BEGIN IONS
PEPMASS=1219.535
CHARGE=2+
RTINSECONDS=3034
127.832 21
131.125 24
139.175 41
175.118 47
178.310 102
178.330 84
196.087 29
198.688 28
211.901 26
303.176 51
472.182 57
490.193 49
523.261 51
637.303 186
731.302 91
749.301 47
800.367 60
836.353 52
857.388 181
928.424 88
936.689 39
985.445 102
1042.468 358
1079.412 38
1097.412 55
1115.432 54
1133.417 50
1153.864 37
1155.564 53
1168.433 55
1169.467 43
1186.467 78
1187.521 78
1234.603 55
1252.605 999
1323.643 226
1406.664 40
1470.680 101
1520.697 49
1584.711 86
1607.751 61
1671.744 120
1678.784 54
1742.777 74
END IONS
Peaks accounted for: y1 = 175.118, y3 = 303.176, y5 = 523.261, y7 = 637.303, y8 = 800.367, y9 = 857.388, y10 = 928.424, y11 = 985.445, y12 = 1042.468, y13 = 1155.564, y14 = 1252.605, y15 = 1323.643, y16 = 1470.680, y17 = 1584.711, y18 = 1671.744, y19 = 1742.777, b11 = 1115.432, b12 = 1186.467, y18-CH4SO = 1607.751, y19-CH4SO = 1678.784, b5-H2O = 490.193, b8-H2O = 749.301, b11-H2O = 1097.412
Suggested sequence: EGSSFSTASNM[Oxidation]APLGGAGYGGGYGAR, confident
Mods: oxidation on M11
Formula: C102H152N30O38S
Explained intensity: 75%
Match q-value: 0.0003
Measured neutral mass: 2437.055 Da
Residues the ladder does not order: E1-T7, G22-Y23, G24-A25

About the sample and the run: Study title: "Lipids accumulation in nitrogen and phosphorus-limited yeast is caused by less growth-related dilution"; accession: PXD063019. The study covers Yarrowia lipolytica and Rhodotorula toruloides. Experimental condition: strain: IFO0880; material: cells; method: label-free data-dependent acquisition, Orbitrap Fusion Lumos. Protease for the digest: trypsin. Fragment ions were generated by HCD.